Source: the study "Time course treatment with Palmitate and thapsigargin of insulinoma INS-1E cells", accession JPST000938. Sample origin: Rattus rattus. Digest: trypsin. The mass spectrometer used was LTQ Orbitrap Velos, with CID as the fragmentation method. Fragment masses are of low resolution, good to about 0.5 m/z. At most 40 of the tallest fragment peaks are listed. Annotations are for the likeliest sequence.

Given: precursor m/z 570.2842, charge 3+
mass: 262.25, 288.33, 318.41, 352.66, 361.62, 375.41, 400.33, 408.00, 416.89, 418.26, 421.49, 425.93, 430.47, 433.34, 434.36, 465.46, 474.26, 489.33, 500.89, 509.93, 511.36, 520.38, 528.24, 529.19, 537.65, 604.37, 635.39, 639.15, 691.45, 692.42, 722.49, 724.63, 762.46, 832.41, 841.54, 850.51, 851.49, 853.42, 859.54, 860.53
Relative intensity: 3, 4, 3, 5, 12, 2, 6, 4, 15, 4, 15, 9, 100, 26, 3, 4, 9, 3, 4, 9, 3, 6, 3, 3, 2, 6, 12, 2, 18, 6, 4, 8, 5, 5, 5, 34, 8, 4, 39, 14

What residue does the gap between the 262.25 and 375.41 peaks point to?
For a gap of 113.16, the match is leucine or isoleucine (L/I), with residue mass 113.08.

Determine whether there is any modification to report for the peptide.
Yes. To report: an iTRAQ 8-plex tag on the N-terminus.

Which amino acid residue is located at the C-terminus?
Arginine, R.

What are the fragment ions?
y2 = 262.25, y3 = 375.41, y4 = 489.33, y5 = 604.37, y6 = 691.45, y7 = 762.46, y8 = 859.54, y8++ = 430.47, b1 = 433.34, b2 = 520.38, b3 = 635.39, b4 = 722.49, b5 = 850.51, b5++ = 425.93, b6++ = 474.26, b7++ = 509.93, b11++ = 724.63, y8-H2O++ = 421.49, b5-H2O = 832.41, b7-H2O++ = 500.89, b1 13C = 434.36, y6 13C = 692.42, b5 13C = 851.49, y8 13C = 860.53

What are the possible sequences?
1) [iTRAQ8plex]-QSDSQPASDNLSR, probability 0.99

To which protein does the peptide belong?
Pleckstrin homology domain containing A1 (Plekha1, A0A8I5ZUX8, Rattus norvegicus), residues 149 to 161; it is shared, with other genes numbering 1.

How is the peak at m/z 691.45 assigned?
Ion: y6. m/z: 691.45. Corresponds to the last 6 residues (SDNLSR), charge 1+.

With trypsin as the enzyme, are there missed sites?
Count: 0.

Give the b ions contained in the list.
b1, b2, b3, b4, b5, b6, b7 and b11.